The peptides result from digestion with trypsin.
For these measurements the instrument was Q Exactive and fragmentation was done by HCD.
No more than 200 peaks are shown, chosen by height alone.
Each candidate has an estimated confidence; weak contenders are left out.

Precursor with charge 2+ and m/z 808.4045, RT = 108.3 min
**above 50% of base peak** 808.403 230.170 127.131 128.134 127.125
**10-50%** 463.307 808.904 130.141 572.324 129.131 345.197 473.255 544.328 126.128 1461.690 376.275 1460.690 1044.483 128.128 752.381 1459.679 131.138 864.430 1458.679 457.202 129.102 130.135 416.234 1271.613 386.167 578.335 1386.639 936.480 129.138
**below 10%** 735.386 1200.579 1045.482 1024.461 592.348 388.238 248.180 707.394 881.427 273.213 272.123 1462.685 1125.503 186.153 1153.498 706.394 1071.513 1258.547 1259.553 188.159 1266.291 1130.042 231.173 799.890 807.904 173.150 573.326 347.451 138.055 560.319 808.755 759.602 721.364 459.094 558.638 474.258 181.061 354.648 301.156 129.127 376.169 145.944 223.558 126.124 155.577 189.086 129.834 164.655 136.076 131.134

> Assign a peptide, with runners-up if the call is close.
(+229.16)-DAGVYEC(+57.02)ESK(+229.16)
Probability correct: 99%
Other possibilities: none close

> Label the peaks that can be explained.
tag reporter = 126.124, tag reporter = 126.128, tag reporter = 127.125, tag reporter = 127.131, tag reporter = 128.128, tag reporter = 128.134, tag reporter = 129.127, tag reporter = 129.131, tag reporter = 129.138, tag reporter = 130.135, tag reporter = 130.141, tag reporter = 131.134, tag reporter = 131.138, immonium Y = 136.076, tag ion = 230.170, tag ion iso1 = 231.173, b(1) = 345.197, y(1) = 376.275, a(2) = 388.238, b(2) = 416.234, y(2) = 463.307, b(3) = 473.255, b(3) iso1 = 474.258, a(4) = 544.328, b(4) = 572.324, b(4) iso1 = 573.326, y(3) = 592.348, a(5) = 707.394, b(5) = 735.386, y(4) = 752.381, parent-NH3++ = 799.890, parent++ = 808.403, parent++ iso1 = 808.904, b(6) = 864.430, y(5) = 881.427, b(7) = 1024.461, y(6) = 1044.483, y(6) iso1 = 1045.482, a(8) = 1125.503, b(8) = 1153.498, y(8) = 1200.579, y(9) = 1271.613

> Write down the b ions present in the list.
b1, b2, b3, b4, b5, b6, b7 and b8.

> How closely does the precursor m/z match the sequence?
m/z calculated: 808.4055. Resulting error: -1.3 ppm.

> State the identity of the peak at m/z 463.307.
Peak m/z 463.307 -> y(2): the last 2 residues (SK), charge 1+.